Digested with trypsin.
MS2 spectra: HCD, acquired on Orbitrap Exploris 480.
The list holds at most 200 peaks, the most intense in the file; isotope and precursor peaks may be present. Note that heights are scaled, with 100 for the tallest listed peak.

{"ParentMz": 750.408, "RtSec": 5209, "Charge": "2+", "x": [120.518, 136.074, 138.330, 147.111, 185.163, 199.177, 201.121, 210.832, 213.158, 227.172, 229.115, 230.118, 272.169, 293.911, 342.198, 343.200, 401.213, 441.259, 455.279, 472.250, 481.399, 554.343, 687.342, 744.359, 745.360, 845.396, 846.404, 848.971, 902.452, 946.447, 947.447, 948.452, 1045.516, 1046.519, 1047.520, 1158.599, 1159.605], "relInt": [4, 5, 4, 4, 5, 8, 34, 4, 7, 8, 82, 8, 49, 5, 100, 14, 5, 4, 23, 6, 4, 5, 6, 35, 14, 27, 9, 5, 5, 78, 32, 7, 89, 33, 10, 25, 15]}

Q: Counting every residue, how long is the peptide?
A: The peptide has 14 residues.

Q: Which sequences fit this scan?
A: DLLIVTTGSQAEPR
Confidence in the match: very strong

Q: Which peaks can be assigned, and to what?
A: 185.163 [internal IV-CO], 199.177 [internal LL-CO], 201.121 [a2], 213.158 [internal IV], 227.172 [internal LL], 229.115 [b2], 230.118 [b2+i], 272.169 [y2], 342.198 [b3], 343.200 [b3+i], 401.213 [y3], 455.279 [b4], 472.250 [y4], 554.343 [b5], 687.342 [y6], 744.359 [y7], 745.360 [y7+i], 845.396 [y8], 846.404 [y8+i], 946.447 [y9], 947.447 [y9+i], 948.452 [y9+2i], 1045.516 [y10], 1046.519 [y10+i], 1047.520 [y10+2i], 1158.599 [y11], 1159.605 [y11+i]

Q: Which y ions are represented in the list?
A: y2, y3, y4, y6, y7, y8, y9, y10 and y11.

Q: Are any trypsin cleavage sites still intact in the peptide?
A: Zero missed sites.